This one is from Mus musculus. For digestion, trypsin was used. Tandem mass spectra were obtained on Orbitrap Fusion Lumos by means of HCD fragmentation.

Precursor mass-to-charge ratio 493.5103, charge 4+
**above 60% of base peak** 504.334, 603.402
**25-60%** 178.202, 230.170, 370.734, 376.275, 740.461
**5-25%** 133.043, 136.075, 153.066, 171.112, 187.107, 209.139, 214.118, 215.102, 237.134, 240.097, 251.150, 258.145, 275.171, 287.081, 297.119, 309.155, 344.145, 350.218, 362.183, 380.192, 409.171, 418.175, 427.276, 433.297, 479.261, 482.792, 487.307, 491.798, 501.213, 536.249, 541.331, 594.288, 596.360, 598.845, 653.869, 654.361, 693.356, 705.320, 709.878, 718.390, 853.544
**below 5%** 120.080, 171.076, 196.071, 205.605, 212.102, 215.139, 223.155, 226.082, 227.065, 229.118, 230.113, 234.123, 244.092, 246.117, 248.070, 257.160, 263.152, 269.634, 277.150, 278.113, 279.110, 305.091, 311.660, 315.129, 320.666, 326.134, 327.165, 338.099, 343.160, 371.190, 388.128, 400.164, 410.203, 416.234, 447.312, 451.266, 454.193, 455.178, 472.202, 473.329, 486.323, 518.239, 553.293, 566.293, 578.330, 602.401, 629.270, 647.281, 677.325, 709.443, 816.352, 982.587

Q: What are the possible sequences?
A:
  IGSC(+57.02)TQQDVELHVQK(+229.16)	99%

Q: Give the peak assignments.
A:
mz,ion
376.275,y1
504.334,y2
603.402,y3
740.461,y4
370.734,y4^2
853.544,y5
427.276,y5^2
982.587,y6
491.798,y6^2
541.331,y7^2
598.845,y8^2
171.112,b2
258.145,b3
418.175,b4
647.281,b6
486.323,y2-H2O
487.307,y2-NH3
482.792,y6-H2O^2
653.869,y9-H2O^2
654.361,y9-NH3^2
718.390,y10-NH3^2
400.164,b4-H2O
501.213,b5-H2O
629.270,b6-H2O
187.107,int. DV-CO
209.139,int. HV-CO
212.102,int. TQ-H2O
215.102,int. DV
223.155,int. LH-CO
229.118,int. VE
230.113,int. TQ
237.134,int. HV
244.092,int. QD
248.070,int. SC(+57.02)
251.150,int. LH
287.081,int. GSC(+57.02)-H2O
305.091,int. GSC(+57.02)
326.134,int. DVE-H2O
343.160,int. QDV
344.145,int. DVE
350.218,int. LHV
362.183,int. ELH-H2O
380.192,int. ELH
472.202,int. QDVE
479.261,int. VELH
133.043,imm(C(cam))
230.170,cleaved tag

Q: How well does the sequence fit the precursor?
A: Compared with the calculated m/z (493.5096), the error amounts to +1.4 ppm.

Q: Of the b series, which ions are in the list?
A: b2, b3, b4 and b6.

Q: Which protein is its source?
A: Aspartate--tRNA ligase, cytoplasmic (Dars1, Q922B2), residues 127 to 141.

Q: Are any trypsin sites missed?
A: There are none.